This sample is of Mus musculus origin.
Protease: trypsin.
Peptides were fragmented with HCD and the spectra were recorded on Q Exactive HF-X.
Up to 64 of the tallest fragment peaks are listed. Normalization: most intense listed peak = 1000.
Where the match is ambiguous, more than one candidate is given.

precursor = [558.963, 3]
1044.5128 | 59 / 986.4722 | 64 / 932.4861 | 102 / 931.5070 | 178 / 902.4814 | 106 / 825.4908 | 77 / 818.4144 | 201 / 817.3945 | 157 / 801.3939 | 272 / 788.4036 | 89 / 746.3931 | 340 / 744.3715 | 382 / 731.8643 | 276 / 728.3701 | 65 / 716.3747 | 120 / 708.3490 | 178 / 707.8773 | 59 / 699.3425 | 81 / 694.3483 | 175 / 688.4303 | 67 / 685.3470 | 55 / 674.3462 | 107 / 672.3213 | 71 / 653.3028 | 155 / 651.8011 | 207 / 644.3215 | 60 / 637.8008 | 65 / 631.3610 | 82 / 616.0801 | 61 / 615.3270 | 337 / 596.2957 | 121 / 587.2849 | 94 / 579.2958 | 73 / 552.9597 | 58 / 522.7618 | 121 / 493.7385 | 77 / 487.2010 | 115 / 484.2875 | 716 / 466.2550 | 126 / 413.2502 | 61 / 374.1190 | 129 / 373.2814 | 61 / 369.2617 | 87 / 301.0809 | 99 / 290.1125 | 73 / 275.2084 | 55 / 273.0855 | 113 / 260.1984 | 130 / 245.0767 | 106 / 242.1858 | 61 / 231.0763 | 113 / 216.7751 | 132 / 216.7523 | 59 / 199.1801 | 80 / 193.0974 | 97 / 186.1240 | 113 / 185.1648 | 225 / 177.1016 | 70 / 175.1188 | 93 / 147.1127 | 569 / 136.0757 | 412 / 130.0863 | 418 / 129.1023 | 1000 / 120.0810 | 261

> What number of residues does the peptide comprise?
Number of residues: 14.

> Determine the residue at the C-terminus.
Lysine, i.e. K.

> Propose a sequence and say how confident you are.
RVLDMEGKDEELIK
Est. probability: 99%

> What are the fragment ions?
147.1127  y1
260.1984  y2
373.2814  y3
631.3610  y5
746.3931  y6
931.5070  y8
466.2550  y8^2
596.2957  y10^2
369.2617  b3
484.2875  b4
615.3270  b5
744.3715  b6
801.3939  b7
1044.5128  b9
522.7618  b9^2
587.2849  b10^2
651.8011  b11^2
708.3490  b12^2
129.1023  y1-18
130.0863  y1-17
242.1858  y2-18
120.0810  b2-17^2
699.3425  b12-18^2
716.3747  a6
552.9597  precursor-18^3
186.1240  int GK
245.0767  int DE
374.1190  int DEE
487.2010  int DEEL